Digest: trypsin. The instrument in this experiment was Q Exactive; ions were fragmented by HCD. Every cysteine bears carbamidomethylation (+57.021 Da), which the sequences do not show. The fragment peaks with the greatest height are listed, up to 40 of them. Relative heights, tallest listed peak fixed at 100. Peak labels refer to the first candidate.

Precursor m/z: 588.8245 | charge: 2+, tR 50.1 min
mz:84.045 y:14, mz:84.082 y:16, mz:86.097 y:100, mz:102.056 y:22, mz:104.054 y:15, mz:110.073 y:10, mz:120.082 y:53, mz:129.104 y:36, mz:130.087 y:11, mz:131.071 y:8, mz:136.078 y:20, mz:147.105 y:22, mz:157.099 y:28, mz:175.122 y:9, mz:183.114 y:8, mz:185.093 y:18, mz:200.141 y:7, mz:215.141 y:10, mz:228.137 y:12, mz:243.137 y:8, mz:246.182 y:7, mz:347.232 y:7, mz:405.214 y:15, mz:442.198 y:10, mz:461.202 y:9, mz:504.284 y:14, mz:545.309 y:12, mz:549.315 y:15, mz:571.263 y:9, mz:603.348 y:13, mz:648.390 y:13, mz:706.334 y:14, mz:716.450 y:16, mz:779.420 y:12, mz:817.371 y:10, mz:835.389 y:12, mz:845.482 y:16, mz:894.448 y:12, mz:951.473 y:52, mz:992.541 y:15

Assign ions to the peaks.
405.21 = y(4) | 504.28 = y(5) | 603.35 = y(6) | 716.45 = y(7) | 845.48 = y(8) | 992.54 = y(9) | 545.31 = y(10)(2+) | 185.09 = b(2) | 461.20 = b(4) | 129.10 = y(1)-H2O | 130.09 = y(1)-NH3 | 157.10 = a(2) | 215.14 = internal-EL-CO | 243.14 = internal-EL | 84.05 = imm E-H2O | 84.08 = imm K-NH3 | 86.10 = imm L/I | 102.06 = imm E | 120.08 = imm F

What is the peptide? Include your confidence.
SPFELVVSGNK - 0.99